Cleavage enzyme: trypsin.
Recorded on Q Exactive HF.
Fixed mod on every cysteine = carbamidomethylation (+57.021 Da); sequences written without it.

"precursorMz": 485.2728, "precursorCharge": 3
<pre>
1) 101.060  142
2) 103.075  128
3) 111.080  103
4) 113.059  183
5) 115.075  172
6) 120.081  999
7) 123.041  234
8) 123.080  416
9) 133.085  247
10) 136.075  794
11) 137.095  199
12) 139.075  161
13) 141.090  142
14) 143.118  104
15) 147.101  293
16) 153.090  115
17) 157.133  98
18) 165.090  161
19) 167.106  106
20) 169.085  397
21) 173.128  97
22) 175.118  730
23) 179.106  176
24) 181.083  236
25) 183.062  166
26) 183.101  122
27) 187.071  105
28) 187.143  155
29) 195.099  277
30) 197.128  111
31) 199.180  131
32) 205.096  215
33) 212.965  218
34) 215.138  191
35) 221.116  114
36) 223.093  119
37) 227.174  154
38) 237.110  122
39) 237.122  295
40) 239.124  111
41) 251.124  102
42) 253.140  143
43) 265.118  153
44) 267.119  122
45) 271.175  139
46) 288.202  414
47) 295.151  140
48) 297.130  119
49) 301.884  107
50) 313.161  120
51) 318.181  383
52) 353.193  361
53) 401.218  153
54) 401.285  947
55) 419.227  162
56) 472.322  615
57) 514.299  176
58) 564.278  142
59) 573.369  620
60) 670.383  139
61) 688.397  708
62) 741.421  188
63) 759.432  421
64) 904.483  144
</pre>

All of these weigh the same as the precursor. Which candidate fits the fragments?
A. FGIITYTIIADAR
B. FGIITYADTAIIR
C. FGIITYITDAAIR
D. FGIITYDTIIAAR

Choice B, FGIITYADTAIIR. b and y ions that find a matching peak: 4 for A, 9 for B, 5 for C and 4 for D.

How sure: 0.98
Labelled peaks: imm(F) (120.08), imm(Y) (136.08), y1+ (175.12), internal AD (187.07), internal IT-CO (187.14), internal IT-H2O (197.13), internal II-CO (199.18), b2+ (205.10), internal IT (215.14), internal II (227.17), internal TY-CO (237.12), internal TY (265.12), y2-NH3+ (271.18), y2+ (288.20), b3+ (318.18), y3+ (401.29), y4+ (472.32), b5-H2O+ (514.30), y5+ (573.37), y6-H2O+ (670.38), y6+ (688.40), y7-H2O+ (741.42), y7+ (759.43), y8-H2O+ (904.48)